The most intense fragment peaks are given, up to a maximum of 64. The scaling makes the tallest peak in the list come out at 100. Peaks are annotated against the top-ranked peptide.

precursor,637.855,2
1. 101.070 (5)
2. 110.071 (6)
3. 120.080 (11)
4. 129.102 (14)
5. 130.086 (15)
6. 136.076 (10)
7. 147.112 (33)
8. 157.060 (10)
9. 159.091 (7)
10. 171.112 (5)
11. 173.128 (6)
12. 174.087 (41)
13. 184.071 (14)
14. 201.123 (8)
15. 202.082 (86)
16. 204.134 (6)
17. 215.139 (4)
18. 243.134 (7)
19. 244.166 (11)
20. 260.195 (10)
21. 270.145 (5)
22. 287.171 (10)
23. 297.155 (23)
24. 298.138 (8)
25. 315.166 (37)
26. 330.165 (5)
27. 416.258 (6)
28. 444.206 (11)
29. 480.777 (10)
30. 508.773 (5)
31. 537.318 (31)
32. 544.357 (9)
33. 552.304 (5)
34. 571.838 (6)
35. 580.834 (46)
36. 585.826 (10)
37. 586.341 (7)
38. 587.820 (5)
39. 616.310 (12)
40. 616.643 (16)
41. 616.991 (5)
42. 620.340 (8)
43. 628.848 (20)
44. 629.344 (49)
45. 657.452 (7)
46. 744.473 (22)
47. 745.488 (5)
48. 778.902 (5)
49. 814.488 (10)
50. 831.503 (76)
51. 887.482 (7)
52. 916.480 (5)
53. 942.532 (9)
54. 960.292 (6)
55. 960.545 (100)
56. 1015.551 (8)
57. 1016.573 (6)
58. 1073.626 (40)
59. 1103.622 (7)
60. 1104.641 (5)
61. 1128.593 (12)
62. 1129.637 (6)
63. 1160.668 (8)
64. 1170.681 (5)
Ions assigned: imm(Q) (101.070); y_1-H2O (129.102); y_1-NH3 (130.086); y_1 (147.112); internal SL-CO (173.128); a_2 (174.087); b_2-H2O (184.071); internal SL (201.123); b_2 (202.082); internal LE-CO (215.139); internal LE (243.134); y_2 (260.195); a_3 (287.171); b_3-H2O (297.155); b_3-NH3 (298.138); b_3 (315.166); internal SLE (330.165); y_7^2 (416.258); b_4 (444.206); y_8^2 (480.777); y_9^2 (537.318); y_4 (544.357); y_10-H2O^2 (571.838); y_10^2 (580.834); precursor-H2O^2 (628.848); precursor-NH3^2 (629.344); y_6 (744.473); y_7-NH3 (814.488); y_7 (831.503); y_8-H2O (942.532); y_8 (960.545); y_9 (1073.626); b_10 (1128.593); y_10 (1160.668)
Peptide candidates: {"NSLESSLRQLK": "99%"}
Molecular formula: C53H95N17O19
Monoisotopic mass: 1273.6990 Da
Cleavages seen: 8 of 10

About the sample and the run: The sample derives from Homo sapiens. The proteins were cleaved with trypsin. Which fragmentation method? HCD.